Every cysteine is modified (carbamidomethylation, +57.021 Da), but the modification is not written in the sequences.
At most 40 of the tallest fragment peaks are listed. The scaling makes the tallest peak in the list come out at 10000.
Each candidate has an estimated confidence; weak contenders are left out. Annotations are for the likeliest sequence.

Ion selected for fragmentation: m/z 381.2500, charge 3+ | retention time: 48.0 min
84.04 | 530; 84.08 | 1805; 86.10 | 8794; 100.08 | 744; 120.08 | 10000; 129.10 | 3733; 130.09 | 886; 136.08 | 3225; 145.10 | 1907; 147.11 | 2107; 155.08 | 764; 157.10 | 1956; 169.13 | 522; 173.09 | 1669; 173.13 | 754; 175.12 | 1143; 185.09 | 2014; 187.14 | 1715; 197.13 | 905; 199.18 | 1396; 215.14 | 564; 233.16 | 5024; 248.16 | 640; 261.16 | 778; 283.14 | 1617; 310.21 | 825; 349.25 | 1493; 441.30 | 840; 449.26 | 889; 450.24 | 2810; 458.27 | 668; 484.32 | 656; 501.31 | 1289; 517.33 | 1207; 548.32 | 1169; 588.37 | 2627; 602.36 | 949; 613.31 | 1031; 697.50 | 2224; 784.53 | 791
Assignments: 84.08: imm. K-NH3, 86.10: imm. L/I, 120.08: imm. F, 129.10: y_1-H2O+, 130.09: y_1-NH3+, 147.11: y_1+, 157.10: internal PS-CO, 169.13: internal PV-CO, 185.09: internal PS, 197.13: internal PV, 233.16: a_2+, 261.16: b_2+, 310.21: internal PVI, 349.25: y_6++, 441.30: y_8++, 697.50: y_6+, 784.53: y_7+
Candidates, best first:
1) FLPSPVIIKK: fairly high
Chemical formula: C57H96N12O12; Calculated mass: 1140.7271 Da; Precursor mass error: +1.0 ppm; Protein: Cullin family profile domain-containing protein (100123007, A0A7M7HA55); Position in protein: 763-772; Organism: Nasonia vitripennis; Residues the ladder does not order: F1-L2, P5-K9

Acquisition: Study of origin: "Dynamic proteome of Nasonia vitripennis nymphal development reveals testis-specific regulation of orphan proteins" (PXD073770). Sample from Nasonia vitripennis. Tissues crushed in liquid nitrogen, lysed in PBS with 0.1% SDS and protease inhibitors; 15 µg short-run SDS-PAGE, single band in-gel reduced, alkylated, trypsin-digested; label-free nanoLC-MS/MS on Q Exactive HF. Digestion protease: trypsin. The instrument in this experiment was Q Exactive HF.